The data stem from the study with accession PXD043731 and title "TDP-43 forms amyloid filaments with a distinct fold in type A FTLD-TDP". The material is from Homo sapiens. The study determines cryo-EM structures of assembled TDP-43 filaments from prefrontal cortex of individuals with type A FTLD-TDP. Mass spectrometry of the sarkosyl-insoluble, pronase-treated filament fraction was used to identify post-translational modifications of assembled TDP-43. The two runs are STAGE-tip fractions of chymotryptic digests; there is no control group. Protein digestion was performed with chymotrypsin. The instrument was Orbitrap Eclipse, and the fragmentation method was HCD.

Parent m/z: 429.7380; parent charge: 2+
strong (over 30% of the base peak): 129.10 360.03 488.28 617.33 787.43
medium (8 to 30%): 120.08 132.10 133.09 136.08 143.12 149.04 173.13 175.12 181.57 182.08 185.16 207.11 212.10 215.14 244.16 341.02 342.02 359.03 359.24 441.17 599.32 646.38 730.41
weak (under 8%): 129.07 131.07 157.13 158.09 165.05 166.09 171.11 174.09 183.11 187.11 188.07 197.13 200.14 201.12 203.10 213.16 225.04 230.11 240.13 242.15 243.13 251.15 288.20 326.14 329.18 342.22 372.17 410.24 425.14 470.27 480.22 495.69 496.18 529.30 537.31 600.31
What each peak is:
617.33 y5
488.28 y4
359.24 y3
730.41 y6
175.12 y1
599.32 y5-H2O
242.15 b2
288.20 y2
470.27 y4-H2O
158.09 y1-NH3
342.22 y3-NH3
372.17 int LEE
ID: QLEEALR (high)
Molecular formula: C36H63N11O13
Monoisotopic mass: 857.4607 Da
Share of listed intensity explained: 32%
Backbone bonds with an ion: 6 of 6
Observed mass: 857.461 Da